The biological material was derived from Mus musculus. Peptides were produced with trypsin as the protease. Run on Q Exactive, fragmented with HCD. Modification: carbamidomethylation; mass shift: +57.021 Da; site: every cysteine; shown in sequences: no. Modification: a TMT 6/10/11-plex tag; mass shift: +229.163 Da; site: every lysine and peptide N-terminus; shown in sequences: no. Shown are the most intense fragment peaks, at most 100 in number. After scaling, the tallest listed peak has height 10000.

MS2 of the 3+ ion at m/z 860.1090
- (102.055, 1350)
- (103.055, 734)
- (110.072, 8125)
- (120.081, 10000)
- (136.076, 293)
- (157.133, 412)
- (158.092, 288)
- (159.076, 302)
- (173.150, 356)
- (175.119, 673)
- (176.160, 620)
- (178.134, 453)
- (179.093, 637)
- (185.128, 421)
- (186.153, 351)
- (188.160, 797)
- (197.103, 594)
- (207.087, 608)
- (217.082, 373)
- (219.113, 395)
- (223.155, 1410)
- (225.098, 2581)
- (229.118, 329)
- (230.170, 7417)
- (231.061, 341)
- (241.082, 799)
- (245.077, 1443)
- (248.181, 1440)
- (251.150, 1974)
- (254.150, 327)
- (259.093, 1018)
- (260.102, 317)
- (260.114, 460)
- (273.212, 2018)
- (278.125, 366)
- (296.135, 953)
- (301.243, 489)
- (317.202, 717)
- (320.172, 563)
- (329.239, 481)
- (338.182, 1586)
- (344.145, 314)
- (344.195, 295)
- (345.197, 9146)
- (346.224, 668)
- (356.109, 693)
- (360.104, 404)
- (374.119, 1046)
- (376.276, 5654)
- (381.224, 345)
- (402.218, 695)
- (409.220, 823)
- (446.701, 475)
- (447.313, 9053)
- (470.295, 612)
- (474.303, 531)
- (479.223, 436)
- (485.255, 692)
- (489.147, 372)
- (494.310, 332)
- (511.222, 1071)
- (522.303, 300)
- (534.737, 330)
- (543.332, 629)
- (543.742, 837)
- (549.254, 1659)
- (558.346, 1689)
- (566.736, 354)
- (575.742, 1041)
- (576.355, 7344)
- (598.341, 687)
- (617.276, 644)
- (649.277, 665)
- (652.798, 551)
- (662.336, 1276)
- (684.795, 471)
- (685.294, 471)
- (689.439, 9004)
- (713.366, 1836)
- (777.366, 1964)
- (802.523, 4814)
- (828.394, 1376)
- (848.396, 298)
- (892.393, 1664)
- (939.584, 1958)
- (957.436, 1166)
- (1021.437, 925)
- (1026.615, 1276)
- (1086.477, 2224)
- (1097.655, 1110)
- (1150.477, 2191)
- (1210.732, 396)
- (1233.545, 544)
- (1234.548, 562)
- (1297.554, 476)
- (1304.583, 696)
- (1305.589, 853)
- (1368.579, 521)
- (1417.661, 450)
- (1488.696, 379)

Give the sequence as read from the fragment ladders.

Precursor neutral mass is 2577.305 Da (m/z 860.1090, charge state 3+).

Start at 19.018 (water plus a proton) and follow the y series from the C-terminus:
y1 376.276: +357.258 = K(+229.16)
y2 447.313: +71.037 = A
y3 576.355: +129.042 = E
y4 689.439: +113.084 = L/I
y5 802.523: +113.084 = L/I
y6 939.584: +137.061 = H
y7 1026.615: +87.031 = S
y8 1097.655: +71.040 = A
y9 1210.732: +113.077 = L/I
From the last y ion to the whole peptide (MH+): 1367.58 = a stretch of undetermined residues

b ladder, starting at 1.007 for a proton, read from the N-terminus:
b1 345.197: +344.190 = D with the terminal +229.16
b2 402.218: +57.021 = G
b3 549.254: +147.036 = M(+15.99)
b4 662.336: +113.082 = L/I
b5 777.366: +115.030 = D
b6 892.393: +115.027 = D
b7 1021.437: +129.044 = E
b8 1150.477: +129.040 = E
b9 1297.554: +147.077 = F
b10 1368.579: +71.025 = A

Answer: the peptide is DGM(+15.99)LDDEEFALASHLIEAK, with calculated mass 2577.304 Da. These steps cannot tell L from I.

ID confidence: 99%
Fragment matches: 376.276 = y1, 447.313 = y2, 576.355 = y3, 689.439 = y4, 802.523 = y5, 939.584 = y6, 470.295 = y6(2+), 1026.615 = y7, 1097.655 = y8, 1210.732 = y9, 345.197 = b1, 402.218 = b2, 549.254 = b3, 662.336 = b4, 777.366 = b5, 892.393 = b6, 1021.437 = b7, 1150.477 = b8, 1297.554 = b9, 1368.579 = b10, 558.346 = y3-18, 485.255 = b3-64, 598.341 = b4-64, 713.366 = b5-64, 828.394 = b6-64, 957.436 = b7-64, 1086.477 = b8-64, 1233.545 = b9-64, 1304.583 = b10-64, 1417.661 = b11-64, 1488.696 = b12-64, 317.202 = a1, 157.133 = int. AL-28, 159.076 = int. AS, 185.128 = int. AL, 197.103 = int. SH-28, 207.087 = int. SH-18, 217.082 = int. DE-28, 219.113 = int. FA, 223.155 = int. HL-28, 225.098 = int. SH, 229.118 = int. LD, 231.061 = int. DD, 241.082 = int. EE-18, 245.077 = int. DE, 251.150 = int. HL, 259.093 = int. EE, 278.125 = int. ASH-18, 296.135 = int. ASH, 320.172 = int. SHL-18, 338.182 = int. SHL, 344.145 = int. LDD, 356.109 = int. DEE-18, 360.104 = int. DDE, 374.119 = int. DEE, 409.220 = int. LASH, 489.147 = int. DDEE, 102.055 = imm E, 110.072 = imm H, 120.081 = imm F, 230.170 = whole tag, 1234.548 = b9-64 13C, 1305.589 = b10-64 13C